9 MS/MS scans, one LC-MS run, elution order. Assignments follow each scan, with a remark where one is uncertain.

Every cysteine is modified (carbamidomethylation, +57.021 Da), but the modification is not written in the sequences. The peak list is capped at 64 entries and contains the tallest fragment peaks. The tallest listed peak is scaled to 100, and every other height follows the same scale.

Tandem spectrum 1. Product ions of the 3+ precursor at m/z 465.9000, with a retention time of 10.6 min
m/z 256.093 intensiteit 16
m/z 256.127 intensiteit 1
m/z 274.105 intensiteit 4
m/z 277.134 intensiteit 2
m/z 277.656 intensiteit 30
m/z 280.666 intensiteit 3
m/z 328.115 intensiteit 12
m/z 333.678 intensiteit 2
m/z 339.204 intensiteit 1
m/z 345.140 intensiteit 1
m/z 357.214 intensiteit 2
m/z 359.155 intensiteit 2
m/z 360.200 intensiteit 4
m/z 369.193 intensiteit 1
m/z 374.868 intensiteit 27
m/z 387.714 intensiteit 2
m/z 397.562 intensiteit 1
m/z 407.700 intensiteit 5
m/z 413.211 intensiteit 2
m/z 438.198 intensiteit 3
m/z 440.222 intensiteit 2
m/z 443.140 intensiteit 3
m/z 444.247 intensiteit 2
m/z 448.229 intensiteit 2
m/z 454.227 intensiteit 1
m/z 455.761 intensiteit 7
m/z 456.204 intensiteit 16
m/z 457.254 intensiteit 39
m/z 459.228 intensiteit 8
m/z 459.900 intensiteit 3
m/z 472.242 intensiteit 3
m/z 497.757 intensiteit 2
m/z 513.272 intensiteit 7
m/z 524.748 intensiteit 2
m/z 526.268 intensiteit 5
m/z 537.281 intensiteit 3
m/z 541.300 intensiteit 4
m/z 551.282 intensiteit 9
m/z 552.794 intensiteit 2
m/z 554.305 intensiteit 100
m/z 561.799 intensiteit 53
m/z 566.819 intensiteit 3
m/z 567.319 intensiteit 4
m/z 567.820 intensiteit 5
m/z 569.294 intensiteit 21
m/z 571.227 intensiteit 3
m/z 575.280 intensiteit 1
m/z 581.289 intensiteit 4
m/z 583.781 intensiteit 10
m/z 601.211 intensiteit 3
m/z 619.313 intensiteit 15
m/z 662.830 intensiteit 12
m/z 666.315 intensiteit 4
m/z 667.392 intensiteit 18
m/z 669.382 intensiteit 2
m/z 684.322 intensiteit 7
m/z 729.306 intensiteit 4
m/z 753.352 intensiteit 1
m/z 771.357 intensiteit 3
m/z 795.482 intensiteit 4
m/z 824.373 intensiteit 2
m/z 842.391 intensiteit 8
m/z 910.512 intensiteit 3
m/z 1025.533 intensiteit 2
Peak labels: 256.093 = b3-H2O, 274.105 = b3, 277.656 = y5^2, 328.115 = internal DPD, 357.214 = internal DKL, 359.155 = internal DDK, 360.200 = y3, 374.868 = y10^3, 413.211 = y11^3, 440.222 = y4-NH3, 443.140 = internal DPDD, 455.761 = y8^2, 457.254 = y4, 459.900 = precursor-H2O^3, 472.242 = internal DDKL, 513.272 = y9^2, 537.281 = y5-NH3, 552.794 = y10-H2O^2, 554.305 = y5, 561.799 = y10^2, 569.294 = internal PDDKL, 601.211 = b6, 619.313 = y11^2, 662.830 = y12^2, 667.392 = y6, 729.306 = b7, 795.482 = y7, 824.373 = b8-H2O, 842.391 = b8, 910.512 = y8, 1025.533 = y9
Top hit: ASDPDDKLPPQGR [0.99]
Share of listed intensity explained: 77%; Protein match: ABC1 domain protein (MXAN_0725, Q1DED0)

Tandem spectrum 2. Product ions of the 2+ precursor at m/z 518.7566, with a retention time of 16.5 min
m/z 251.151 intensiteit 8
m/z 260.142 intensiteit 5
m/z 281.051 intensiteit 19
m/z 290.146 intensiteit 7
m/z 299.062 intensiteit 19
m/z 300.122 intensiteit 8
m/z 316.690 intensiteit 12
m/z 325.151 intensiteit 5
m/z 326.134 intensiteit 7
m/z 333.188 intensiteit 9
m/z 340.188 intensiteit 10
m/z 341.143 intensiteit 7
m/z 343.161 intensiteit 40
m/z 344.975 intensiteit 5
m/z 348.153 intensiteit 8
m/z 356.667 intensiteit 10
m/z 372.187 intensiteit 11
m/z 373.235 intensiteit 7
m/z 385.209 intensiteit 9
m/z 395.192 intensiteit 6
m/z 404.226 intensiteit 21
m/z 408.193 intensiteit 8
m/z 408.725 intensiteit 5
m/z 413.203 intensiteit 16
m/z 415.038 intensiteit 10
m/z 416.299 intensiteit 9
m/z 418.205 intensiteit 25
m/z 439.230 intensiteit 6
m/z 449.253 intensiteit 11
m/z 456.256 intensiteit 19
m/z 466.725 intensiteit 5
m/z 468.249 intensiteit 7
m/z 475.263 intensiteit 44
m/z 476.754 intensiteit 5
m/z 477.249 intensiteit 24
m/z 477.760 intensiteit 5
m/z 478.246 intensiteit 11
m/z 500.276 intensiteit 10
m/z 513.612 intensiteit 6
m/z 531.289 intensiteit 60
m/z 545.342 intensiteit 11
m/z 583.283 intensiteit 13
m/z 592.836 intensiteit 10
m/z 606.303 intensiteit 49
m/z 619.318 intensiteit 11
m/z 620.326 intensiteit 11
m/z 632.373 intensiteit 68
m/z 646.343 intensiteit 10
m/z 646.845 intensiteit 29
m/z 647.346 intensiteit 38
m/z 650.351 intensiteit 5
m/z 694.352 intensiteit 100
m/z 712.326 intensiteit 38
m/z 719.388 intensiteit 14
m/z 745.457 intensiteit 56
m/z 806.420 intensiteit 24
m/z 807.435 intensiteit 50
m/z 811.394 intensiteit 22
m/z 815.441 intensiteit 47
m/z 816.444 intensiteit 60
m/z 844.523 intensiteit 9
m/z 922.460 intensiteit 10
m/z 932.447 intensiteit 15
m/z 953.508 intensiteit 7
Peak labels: 300.122 = b3-H2O, 333.188 = y3, 404.226 = y4, 413.203 = b4-H2O, 475.263 = y5, 606.303 = y6, 719.388 = y7, 806.420 = y8
Top hit: ETSLMAAASR [0.99]
Share of listed intensity explained: 15%; Protein match: GAF domain-containing protein (MXAN_3134, Q1D7N6)
Likely interfering peptide: KQDPNEVISEIKR, 3+, precursor 519.29. Ions: 372.187 = b3, 416.299 = y3, 545.342 = y4, 583.283 = b5, 632.373 = y5, 712.326 = b6, 745.457 = y6, 811.394 = b7, 844.523 = y7

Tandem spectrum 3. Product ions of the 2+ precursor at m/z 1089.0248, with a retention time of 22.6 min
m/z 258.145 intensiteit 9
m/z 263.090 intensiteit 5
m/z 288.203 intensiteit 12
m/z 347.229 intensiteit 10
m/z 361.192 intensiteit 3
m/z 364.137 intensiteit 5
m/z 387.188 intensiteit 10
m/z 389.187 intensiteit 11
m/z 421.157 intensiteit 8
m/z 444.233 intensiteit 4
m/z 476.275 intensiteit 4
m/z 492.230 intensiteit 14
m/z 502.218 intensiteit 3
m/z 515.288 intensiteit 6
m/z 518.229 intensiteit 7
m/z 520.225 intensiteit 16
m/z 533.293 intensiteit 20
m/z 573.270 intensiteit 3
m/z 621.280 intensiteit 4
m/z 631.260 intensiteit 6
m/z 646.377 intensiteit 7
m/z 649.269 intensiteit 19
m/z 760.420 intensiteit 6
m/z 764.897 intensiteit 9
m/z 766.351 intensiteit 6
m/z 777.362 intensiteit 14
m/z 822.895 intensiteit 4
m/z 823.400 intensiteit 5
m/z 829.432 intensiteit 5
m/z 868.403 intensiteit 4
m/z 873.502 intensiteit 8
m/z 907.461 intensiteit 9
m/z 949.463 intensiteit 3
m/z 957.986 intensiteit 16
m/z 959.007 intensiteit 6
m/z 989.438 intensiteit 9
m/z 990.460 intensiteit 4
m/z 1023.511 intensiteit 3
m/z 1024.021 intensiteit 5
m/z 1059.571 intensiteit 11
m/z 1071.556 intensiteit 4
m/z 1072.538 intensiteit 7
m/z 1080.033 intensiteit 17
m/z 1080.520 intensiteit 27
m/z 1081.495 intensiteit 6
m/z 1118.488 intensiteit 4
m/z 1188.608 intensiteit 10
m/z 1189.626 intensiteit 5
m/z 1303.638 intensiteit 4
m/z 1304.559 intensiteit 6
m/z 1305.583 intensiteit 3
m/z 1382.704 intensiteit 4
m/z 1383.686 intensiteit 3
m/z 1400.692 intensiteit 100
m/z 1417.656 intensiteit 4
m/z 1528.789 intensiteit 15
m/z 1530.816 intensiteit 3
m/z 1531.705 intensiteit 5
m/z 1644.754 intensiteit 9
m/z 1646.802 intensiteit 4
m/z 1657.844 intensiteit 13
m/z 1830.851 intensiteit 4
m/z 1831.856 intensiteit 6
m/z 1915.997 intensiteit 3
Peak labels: 258.145 = internal EK, 263.090 = b2, 347.229 = y3, 364.137 = b3, 387.188 = internal TGVE, 389.187 = internal MTGV, 421.157 = b4, 476.275 = y4, 492.230 = a5, 502.218 = b5-H2O, 515.288 = y5-H2O, 520.225 = b5, 533.293 = y5, 631.260 = b6-H2O, 646.377 = y6, 649.269 = b6, 760.420 = y7, 764.897 = y14^2, 766.351 = b14^2, 777.362 = b7, 822.895 = b15^2, 823.400 = b15^2 M+1, 829.432 = y15^2, 873.502 = y8, 907.461 = y17^2, 949.463 = y18-NH3^2, 957.986 = y18^2, 989.438 = b9, 1023.511 = y19^2, 1024.021 = y19^2 M+1, 1059.571 = y10, 1080.033 = precursor-H2O^2, 1080.520 = precursor-NH3^2, 1118.488 = b10, 1188.608 = y11, 1303.638 = y12, 1304.559 = b12, 1382.704 = y13-H2O, 1383.686 = y13-NH3, 1400.692 = y13, 1417.656 = b13, 1528.789 = y14, 1531.705 = b14, 1644.754 = b15, 1657.844 = y15, 1830.851 = b17, 1831.856 = b17 M+1
Top hit: MMTGVEKPDEGELNIGETVK [0.99]
Share of listed intensity explained: 85%; Protein match: Energy-dependent translational throttle protein EttA (mac1, Q1DEU5)

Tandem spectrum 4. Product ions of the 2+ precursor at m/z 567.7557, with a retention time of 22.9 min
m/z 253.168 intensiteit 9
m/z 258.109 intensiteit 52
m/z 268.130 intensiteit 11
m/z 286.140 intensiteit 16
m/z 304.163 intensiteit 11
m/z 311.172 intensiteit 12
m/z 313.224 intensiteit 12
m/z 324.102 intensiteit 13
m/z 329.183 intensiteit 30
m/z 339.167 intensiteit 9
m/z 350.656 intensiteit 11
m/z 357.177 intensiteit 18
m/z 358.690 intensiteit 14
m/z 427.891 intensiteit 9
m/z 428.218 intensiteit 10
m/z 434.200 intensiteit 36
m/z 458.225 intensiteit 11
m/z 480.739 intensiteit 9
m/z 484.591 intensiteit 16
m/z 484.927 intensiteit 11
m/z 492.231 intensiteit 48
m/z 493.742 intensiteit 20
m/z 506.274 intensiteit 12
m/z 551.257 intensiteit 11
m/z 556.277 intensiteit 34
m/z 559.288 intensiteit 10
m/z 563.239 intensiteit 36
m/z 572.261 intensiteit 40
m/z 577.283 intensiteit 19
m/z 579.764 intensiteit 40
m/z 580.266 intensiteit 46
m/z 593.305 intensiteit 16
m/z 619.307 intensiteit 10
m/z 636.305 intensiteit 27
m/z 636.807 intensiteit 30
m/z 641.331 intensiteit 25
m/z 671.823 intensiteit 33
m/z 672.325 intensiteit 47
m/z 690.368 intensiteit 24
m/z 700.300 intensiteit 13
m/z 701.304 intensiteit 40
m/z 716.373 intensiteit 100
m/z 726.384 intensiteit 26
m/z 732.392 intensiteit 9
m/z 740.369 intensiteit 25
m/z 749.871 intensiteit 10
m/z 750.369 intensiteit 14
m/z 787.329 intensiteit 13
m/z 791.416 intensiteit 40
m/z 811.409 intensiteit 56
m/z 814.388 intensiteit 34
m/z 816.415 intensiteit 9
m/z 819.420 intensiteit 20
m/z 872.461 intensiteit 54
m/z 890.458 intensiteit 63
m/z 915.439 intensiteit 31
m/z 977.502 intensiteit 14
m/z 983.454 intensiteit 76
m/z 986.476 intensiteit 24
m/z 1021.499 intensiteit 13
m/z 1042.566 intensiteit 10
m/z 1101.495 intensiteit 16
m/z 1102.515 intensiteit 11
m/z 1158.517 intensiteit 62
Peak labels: 324.102 = b2, 506.274 = y4, 593.305 = y5, 740.369 = y6, 811.409 = y7
Top hit: YCAFSPSFR [0.90]
Share of listed intensity explained: 8%; Protein match: Serine--tRNA ligase (serS, Q1DAZ4)
Likely interfering peptide: AEGVALGDATLEHMER, 3+, precursor 566.94. Ions: 258.109 = b3, 304.163 = y2, 357.177 = b4, 428.218 = b5, 572.261 = y4, 701.304 = y5, 814.388 = y6, 915.439 = y7, 986.476 = y8, 1101.495 = y9, 1158.517 = y10

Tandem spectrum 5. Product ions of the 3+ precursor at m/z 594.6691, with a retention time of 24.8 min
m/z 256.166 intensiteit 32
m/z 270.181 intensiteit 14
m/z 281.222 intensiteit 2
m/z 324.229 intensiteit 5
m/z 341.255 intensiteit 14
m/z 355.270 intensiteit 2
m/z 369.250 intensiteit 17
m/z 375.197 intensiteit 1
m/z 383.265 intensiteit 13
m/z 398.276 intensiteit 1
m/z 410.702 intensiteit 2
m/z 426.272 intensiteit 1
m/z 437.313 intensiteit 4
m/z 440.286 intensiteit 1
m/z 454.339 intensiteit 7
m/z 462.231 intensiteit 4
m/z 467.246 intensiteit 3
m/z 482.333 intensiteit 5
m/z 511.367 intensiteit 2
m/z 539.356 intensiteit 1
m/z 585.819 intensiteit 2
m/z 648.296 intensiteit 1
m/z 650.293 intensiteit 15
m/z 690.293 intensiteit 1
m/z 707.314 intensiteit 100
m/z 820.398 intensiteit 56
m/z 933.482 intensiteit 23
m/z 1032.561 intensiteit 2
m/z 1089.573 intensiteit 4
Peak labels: 648.296 = y6, 1089.573 = y10
Top hit: LVRPNLTINIAESDAR [0.60] / something unlisted [0.40]
Likely interfering peptide: VGVLLGGMSAER, 2+, precursor 594.82. Ions: 256.166 = b3, 369.250 = b4, 375.197 = y3, 462.231 = y4, 482.333 = b5, 539.356 = b6, 650.293 = y6, 707.314 = y7, 820.398 = y8, 933.482 = y9

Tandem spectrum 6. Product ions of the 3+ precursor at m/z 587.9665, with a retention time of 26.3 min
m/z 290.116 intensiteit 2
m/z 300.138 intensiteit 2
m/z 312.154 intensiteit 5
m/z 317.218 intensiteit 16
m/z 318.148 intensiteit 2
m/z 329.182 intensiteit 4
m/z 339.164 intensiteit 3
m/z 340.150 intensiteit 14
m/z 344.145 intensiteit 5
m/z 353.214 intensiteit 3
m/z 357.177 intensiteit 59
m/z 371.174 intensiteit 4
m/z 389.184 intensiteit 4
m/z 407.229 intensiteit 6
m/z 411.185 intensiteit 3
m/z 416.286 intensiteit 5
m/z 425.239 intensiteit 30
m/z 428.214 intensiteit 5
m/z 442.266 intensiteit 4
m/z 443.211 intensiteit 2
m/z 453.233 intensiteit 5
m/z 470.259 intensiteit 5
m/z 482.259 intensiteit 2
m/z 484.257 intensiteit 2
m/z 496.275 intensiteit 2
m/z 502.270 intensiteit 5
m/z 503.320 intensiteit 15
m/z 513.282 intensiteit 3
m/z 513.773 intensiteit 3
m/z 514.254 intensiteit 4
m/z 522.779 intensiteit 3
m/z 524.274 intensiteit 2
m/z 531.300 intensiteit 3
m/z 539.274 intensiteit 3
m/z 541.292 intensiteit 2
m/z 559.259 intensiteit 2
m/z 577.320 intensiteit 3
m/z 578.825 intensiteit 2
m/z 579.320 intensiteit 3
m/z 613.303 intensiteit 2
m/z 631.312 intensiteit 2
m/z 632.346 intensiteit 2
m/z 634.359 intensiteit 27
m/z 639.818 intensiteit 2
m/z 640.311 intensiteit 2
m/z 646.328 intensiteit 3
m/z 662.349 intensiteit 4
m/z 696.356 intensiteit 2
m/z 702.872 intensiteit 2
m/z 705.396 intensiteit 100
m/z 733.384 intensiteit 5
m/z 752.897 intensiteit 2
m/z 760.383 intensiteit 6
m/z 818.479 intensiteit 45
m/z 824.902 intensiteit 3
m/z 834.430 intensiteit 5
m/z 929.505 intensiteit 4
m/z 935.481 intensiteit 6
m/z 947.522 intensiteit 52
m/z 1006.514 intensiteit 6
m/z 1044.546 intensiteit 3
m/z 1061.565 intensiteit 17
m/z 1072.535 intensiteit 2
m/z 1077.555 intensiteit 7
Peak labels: 340.150 = b3-H2O, 453.233 = b4-H2O, 531.300 = y4, 539.274 = y10^2, 646.328 = y12^2, 662.349 = y5, 702.872 = y13^2, 733.384 = y6, 760.383 = y14^2, 824.902 = y15^2, 834.430 = y7, 935.481 = y8, 1006.514 = y9, 1077.555 = y10
Top hit: LEDLDVAATTAMMRPK [0.90]
Share of listed intensity explained: 13%; Protein match: Polyketide synthase type I (MXAN_4529, Q1D3S6)
Likely interfering peptide: LNEIAMSVIGK, 2+, precursor 587.83. Ions: 317.218 = y3, 357.177 = b3, 416.286 = y4, 470.259 = b4, 503.320 = y5, 634.359 = y6, 705.396 = y7, 818.479 = y8, 947.522 = y9, 1061.565 = y10

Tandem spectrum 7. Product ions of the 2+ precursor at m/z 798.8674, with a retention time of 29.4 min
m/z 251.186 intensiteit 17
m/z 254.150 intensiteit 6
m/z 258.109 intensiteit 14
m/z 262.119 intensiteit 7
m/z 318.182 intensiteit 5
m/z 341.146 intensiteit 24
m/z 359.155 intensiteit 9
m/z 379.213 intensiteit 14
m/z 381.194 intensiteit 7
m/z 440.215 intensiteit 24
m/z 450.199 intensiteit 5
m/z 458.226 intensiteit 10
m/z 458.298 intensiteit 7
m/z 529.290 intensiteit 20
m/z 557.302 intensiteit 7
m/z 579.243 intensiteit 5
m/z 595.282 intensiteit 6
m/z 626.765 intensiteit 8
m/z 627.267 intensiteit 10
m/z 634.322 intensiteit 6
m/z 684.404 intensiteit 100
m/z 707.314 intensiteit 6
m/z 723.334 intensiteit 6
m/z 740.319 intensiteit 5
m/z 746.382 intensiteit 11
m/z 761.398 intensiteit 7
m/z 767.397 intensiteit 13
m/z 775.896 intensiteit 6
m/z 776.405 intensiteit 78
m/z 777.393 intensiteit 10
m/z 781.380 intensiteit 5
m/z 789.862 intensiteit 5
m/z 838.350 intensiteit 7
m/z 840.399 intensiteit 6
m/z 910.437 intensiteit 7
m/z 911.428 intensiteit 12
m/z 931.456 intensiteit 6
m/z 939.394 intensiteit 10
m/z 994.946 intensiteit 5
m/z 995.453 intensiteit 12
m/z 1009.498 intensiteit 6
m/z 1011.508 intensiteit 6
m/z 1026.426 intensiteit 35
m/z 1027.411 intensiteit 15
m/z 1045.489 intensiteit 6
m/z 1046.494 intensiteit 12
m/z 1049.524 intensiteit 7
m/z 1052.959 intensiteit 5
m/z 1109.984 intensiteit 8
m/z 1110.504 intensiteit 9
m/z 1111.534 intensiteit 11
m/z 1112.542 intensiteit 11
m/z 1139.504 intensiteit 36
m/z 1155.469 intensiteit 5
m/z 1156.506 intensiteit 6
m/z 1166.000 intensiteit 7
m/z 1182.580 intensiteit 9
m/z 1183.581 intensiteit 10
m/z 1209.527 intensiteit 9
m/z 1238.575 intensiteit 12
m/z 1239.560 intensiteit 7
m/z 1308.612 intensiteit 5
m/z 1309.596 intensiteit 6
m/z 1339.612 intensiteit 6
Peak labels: 258.109 = b3, 341.146 = b4-H2O, 359.155 = b4, 440.215 = b5-H2O, 450.199 = y4, 458.226 = b5, 579.243 = y5, 707.314 = y6, 789.862 = precursor-H2O^2, 838.350 = y7, 939.394 = y8, 1026.426 = y9, 1139.504 = y10, 1238.575 = y11, 1339.612 = y12
Top hit: DAATVISTMQEDMGK [0.99]
Share of listed intensity explained: 27%; Protein match: Uncharacterized protein (MXAN_3953, Q1D5E0)

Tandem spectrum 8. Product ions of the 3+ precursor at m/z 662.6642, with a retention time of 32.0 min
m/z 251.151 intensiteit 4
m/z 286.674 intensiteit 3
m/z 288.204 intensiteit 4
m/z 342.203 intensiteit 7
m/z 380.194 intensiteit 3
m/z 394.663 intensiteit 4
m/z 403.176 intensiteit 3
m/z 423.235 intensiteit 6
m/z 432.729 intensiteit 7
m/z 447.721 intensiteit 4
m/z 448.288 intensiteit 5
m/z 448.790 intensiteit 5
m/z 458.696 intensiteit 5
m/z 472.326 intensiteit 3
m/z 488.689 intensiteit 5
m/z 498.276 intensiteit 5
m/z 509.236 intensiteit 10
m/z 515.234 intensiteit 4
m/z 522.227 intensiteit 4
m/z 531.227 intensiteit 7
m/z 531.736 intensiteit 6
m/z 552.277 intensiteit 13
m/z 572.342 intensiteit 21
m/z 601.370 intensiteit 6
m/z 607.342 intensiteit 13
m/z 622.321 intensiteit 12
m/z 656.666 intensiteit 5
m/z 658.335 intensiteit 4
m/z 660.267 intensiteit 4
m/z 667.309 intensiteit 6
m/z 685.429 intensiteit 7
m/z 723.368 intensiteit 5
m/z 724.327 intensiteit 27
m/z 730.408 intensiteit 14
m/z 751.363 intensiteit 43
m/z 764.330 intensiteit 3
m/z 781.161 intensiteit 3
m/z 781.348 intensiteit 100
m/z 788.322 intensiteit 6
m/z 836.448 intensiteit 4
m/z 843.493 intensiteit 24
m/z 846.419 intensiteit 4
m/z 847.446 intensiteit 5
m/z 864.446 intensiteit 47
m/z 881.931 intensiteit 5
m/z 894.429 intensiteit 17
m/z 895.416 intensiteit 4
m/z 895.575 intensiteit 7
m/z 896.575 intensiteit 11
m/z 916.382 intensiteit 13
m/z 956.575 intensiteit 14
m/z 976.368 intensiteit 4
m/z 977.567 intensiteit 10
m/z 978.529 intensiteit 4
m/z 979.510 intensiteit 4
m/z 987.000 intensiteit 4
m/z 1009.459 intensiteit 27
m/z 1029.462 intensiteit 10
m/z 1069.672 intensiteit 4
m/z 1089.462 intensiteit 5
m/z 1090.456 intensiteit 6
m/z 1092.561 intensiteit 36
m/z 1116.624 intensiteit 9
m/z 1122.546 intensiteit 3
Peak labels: 251.151 = b2, 342.203 = internal LLD, 380.194 = b3, 423.235 = y3, 432.729 = b7^2, 447.721 = y8^2, 509.236 = b4, 552.277 = y4, 622.321 = b5, 656.666 = precursor-H2O^3, 667.309 = y5, 723.368 = a6, 724.327 = y6, 751.363 = b6, 781.348 = y7, 836.448 = a7, 864.446 = b7, 894.429 = y8, 1009.459 = y9, 1092.561 = b9, 1122.546 = y10
Top hit: LHEEIELLDIGGDEFTR [0.99]
Share of listed intensity explained: 57%; Protein match: Peptide chain release factor 3 (prfC, Q1CZP6)
Likely interfering peptide: THEYEQQLIIEEAILR, 3+, precursor 662.35. Ions: 288.204 = y2, 472.326 = y4, 601.370 = y5, 660.267 = b5, 730.408 = y6, 788.322 = b6, 843.493 = y7, 916.382 = b7, 956.575 = y8, 1029.462 = b8

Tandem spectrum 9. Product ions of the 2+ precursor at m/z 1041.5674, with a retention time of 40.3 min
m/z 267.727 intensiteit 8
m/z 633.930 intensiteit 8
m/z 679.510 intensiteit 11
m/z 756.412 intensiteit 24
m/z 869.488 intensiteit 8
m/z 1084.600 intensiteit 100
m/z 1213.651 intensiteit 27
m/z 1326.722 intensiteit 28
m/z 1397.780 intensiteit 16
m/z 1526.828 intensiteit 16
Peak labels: 756.412 = b7, 869.488 = b8, 1084.600 = y10, 1213.651 = y11, 1326.722 = y12, 1397.780 = y13, 1526.828 = y14
Top hit: LVLTEEALEPTLEGILADR [0.90]
Share of listed intensity explained: 89%; Protein match: Non-ribosomal peptide synthase (MXAN_4601, Q1D3K4)

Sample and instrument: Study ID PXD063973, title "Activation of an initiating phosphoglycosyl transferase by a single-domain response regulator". Sample source (organism): Myxococcus xanthus DK 1622. The sample: strain: DK1622 background; material: cells. Digestion enzyme: trypsin. The mass spectrometer used was Orbitrap Exploris 480, with HCD as the fragmentation method.